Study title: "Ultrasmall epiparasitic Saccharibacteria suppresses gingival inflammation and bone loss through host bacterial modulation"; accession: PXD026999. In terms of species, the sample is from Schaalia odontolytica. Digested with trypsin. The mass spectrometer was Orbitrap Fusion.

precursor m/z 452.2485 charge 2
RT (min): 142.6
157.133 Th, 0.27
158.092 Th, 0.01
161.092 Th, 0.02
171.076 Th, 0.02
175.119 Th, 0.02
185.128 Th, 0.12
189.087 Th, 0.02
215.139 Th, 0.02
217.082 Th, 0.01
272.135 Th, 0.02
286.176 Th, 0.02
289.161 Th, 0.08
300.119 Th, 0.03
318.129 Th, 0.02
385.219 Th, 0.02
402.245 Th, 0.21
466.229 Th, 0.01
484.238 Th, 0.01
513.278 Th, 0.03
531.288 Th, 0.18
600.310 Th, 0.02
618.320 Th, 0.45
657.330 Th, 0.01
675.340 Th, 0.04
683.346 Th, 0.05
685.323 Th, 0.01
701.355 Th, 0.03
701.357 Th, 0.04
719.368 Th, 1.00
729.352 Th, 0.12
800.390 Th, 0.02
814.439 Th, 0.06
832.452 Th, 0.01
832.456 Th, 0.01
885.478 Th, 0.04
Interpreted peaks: {"y1": 175.12, "y3": 289.16, "y4": 402.25, "y5": 531.29, "y6": 618.32, "y7": 719.37, "y8": 832.45, "b2": 185.13, "b3": 286.18, "y1-NH3": 158.09, "y3-NH3": 272.14, "y4-NH3": 385.22, "y5-H2O": 513.28, "y6-H2O": 600.31, "y7-H2O": 701.36, "y8-H2O": 814.44, "b5-H2O": 484.24, "a2": 157.13, "int TS-CO": 161.09, "int TS-H2O": 171.08, "int TS": 189.09, "int LT": 215.14, "int SE": 217.08, "int TSE-H2O": 300.12, "int TSE": 318.13}
Interpretation: ALTSEIGGR
Posterior probability: 0.99
PTMs: none | Theoretical neutral mass: 902.4821 Da | Share of listed intensity explained: 88% | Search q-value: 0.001 | Protein: Enolase (eno, A0A2X0U5Q7) | Organism: Schaalia odontolytica | Precursor neutral mass: 902.482 Da